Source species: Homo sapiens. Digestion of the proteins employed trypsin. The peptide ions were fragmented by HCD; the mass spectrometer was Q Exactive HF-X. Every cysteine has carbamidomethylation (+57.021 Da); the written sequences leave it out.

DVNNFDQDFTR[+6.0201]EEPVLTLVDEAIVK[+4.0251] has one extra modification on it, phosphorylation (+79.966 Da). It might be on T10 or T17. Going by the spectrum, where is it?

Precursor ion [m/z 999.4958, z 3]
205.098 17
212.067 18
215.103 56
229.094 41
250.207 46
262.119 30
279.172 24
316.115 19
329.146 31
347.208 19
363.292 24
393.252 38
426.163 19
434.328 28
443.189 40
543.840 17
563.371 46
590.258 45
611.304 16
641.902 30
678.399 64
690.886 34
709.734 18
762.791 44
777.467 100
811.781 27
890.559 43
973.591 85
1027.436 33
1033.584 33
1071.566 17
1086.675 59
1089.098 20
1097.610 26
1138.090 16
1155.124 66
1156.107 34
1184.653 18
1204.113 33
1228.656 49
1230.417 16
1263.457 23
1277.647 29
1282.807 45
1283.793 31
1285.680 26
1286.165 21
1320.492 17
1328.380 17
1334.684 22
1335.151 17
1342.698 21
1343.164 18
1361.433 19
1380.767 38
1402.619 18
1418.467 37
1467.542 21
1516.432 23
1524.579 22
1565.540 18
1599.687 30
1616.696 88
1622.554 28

T17 is the site: DVNNFDQDFTR[+6.0201]EEPVLT[+79.9663]LVDEAIVK[+4.0251]. The evidence from y12 2+ at 690.886, y12 at 1380.767 and b13 at 1616.696 fits T17 and not T10.

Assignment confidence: 99%
Fragment ions: 250.207 is y2, 363.292 is y3, 434.328 is y4, 563.371 is y5, 678.399 is y6, 777.467 is y7, 890.559 is y8, 1071.566 is y9, 1184.653 is y10, 1380.767 is y12, 690.886 is y12 2+, 1204.113 is y20 2+, 1277.647 is y21 2+, 215.103 is b2, 329.146 is b3, 443.189 is b4, 590.258 is b5, 1616.696 is b13, 973.591 is y9-H3PO4, 1086.675 is y10-H3PO4, 543.840 is y10-H3PO4 2+, 641.902 is y12-H3PO4 2+, 1033.584 is y18-H3PO4 2+, 1097.610 is y19-H3PO4 2+, 1138.090 is y19-NH3 2+, 1155.124 is y20-H3PO4 2+, 1228.656 is y21-H3PO4 2+, 1285.680 is y22-H3PO4 2+, 1342.698 is y23-H3PO4 2+, 426.163 is b4-NH3, 229.094 is internal NN, 262.119 is internal NF, 316.115 is internal DEA